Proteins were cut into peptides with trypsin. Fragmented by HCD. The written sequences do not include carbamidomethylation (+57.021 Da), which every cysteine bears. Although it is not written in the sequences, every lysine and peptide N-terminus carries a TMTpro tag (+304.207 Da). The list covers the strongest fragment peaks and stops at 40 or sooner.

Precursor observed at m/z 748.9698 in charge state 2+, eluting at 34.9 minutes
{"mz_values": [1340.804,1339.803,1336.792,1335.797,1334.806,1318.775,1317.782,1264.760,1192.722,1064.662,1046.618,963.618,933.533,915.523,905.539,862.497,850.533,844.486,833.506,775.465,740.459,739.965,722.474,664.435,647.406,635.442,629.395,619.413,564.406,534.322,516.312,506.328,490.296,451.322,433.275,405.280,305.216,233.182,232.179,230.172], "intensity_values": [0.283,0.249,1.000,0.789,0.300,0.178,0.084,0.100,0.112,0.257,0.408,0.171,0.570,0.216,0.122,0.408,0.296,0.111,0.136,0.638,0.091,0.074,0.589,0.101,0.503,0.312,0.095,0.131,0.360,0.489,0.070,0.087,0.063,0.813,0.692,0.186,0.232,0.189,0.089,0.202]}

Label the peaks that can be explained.
y1 +K = 451.322; y2 +I = 564.406; y3 +A = 635.442; y4 +S = 722.474; y5 +Q = 850.533; y6 +L = 963.618; y7 +T = 1064.662; b1 +Q = 433.275; b2 +T = 534.322; b3 +L = 647.406; b4 +Q = 775.465; b5 +S = 862.497; b6 +A = 933.533; b7 +I = 1046.618; y5-17 = 833.506; b2-18 = 516.312; b3-18 = 629.395; b5-18 = 844.486; b6-18 = 915.523; a1 = 405.280; a2 = 506.328; a3 = 619.413; a6 = 905.539; p-18(2+) = 739.965; p-17(2+) = 740.459; tag ion = 305.216

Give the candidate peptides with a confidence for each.
QTLQSAIK - 99%

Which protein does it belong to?
Isoform 2 of Protein phosphatase 3 catalytic subunit alpha (PPP3CA, Q08209-2), residues 442 to 449.

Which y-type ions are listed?
y1, y2, y3, y4, y5, y6 and y7.